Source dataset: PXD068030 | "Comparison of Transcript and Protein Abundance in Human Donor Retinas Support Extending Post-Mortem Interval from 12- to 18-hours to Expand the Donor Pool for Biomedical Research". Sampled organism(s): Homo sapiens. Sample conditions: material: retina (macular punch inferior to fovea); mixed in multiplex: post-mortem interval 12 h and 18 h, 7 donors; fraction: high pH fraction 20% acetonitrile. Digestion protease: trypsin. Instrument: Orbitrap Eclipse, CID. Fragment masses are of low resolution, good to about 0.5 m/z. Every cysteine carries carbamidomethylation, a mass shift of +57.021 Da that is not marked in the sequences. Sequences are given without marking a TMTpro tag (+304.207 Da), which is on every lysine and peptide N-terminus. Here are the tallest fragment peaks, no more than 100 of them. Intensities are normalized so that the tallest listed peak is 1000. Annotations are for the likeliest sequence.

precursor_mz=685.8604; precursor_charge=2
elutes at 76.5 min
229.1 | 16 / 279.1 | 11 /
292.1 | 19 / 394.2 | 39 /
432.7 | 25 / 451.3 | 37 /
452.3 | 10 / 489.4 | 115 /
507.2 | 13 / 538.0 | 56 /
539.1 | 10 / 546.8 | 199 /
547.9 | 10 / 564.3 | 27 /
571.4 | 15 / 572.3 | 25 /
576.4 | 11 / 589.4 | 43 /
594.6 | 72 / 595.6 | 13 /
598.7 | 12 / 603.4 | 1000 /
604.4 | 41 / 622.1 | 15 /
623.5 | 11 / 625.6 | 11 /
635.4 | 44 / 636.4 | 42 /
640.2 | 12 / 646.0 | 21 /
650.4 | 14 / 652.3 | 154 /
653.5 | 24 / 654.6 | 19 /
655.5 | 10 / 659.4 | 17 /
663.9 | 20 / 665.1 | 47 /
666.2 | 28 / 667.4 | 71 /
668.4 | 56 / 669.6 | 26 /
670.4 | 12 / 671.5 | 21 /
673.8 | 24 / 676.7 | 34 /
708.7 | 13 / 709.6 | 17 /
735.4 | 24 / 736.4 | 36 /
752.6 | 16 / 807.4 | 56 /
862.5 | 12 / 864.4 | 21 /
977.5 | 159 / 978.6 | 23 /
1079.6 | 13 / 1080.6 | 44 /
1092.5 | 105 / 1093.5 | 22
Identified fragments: {"394.2": "y(3)", "489.4": "y(4)-H2O or b(7)++", "564.3": "y(5)", "807.4": "b(5)", "864.4": "b(6)", "977.5": "b(7)", "978.6": "b(7) isotope", "1092.5": "b(8)", "1093.5": "b(8) isotope"}
Top candidate: ESNTAGIDIF [0.65] / ESNTAGLDIF [0.30]
Neutral mass: 1369.706 Da